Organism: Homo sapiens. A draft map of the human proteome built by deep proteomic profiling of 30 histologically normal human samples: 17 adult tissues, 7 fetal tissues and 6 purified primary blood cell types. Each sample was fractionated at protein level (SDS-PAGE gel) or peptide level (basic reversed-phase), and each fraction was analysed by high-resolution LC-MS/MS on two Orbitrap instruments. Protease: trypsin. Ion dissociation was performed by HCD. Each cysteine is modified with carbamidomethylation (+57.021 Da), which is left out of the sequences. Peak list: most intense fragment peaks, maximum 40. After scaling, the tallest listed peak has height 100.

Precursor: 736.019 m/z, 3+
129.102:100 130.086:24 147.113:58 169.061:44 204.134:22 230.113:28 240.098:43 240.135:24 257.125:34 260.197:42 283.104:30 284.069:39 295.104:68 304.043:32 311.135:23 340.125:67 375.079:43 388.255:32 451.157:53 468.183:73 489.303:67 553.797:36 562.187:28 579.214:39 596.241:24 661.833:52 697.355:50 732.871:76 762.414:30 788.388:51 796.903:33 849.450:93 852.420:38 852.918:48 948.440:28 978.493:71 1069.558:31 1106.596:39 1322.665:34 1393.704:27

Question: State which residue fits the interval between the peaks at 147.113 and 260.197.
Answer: For a gap of 113.084, the match is leucine or isoleucine (L/I), with residue mass 113.084.

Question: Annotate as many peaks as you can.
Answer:
y(1) +K	147.11
y(2) +L	260.20
y(3) +Q	388.26
y(4) +T	489.30
y(6) +CI	762.41
y(7) +S	849.45
y(8) +E	978.49
y(9) +K	1106.60
y(9)^2	553.80
y(11) +SE	1322.67
y(11)^2	661.83
y(12) +A	1393.70
y(12)^2	697.36
y(13)^2 +A	732.87
y(14)^2 +Q	796.90
y(1)-18	129.10
y(1)-17	130.09
y(14)-17^2	788.39
y(15)-17^2	852.42
b(2)-18	169.06
b(4)-18	340.13
b(5)-18	468.18
b(6)-18	596.24
internal-TQ	230.11
internal-QQ	257.13
y(15)-17^2 13C	852.92

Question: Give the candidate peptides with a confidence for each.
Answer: EGGNQQQAASEKESCITQLK
P(correct): 0.99
Could also be: none

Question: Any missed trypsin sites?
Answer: Yes: after K12 (1 in all).

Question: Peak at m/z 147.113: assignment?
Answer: You are looking at y(1) at m/z 147.113, which corresponds to the last residue (K), charge 1+.